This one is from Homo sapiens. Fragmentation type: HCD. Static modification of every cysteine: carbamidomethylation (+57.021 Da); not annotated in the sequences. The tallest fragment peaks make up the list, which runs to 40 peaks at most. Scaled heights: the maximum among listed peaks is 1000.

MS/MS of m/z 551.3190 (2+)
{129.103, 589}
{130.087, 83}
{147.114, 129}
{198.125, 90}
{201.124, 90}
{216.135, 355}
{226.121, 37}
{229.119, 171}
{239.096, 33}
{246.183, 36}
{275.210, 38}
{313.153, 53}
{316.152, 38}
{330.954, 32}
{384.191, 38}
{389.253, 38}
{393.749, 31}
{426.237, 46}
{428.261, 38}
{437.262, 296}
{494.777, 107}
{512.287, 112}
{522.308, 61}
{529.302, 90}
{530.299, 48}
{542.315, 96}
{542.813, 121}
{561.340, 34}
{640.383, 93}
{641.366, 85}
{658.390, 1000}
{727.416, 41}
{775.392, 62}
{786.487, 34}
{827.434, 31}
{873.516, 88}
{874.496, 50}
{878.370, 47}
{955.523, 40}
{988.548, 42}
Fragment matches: y1 +K = 147.114, y2 +K = 275.210, y3 +N = 389.253, y5 +TA = 561.340, y6 +P = 658.390, y7 +K = 786.487, y7(2+) = 393.749, y8 +S = 873.516, y8(2+) = 437.262, y9 +D = 988.548, y9(2+) = 494.777, b2 +LD = 229.119, b3 +S = 316.152, b8 = 827.434, b9 +K = 955.523, y1-H2O = 129.103, y1-NH3 = 130.087, y6-H2O = 640.383, y6-NH3 = 641.366, y8-H2O(2+) = 428.261, b4-H2O = 426.237, a2 = 201.124, parent-H2O(2+) = 542.315, parent-NH3(2+) = 542.813, int. SK-H2O = 198.125, int. SK = 216.135, int. PTAN = 384.191, int. PTANK = 512.287
Proposed peptide: LDSKPTANKK [confident, 99%]
Modified residues: none | Elemental formula: C47H84N14O16 | Monoisotopic mass: 1100.6190 Da | Precursor mass error: +4.1 ppm | Share of listed intensity explained: 87% | From protein: Coronin-1C (CORO1C, Q9ULV4) | Residues: 410-419 | Organism: Homo sapiens | Observed mass: 1100.623 Da | Order taken from the database: T6-A7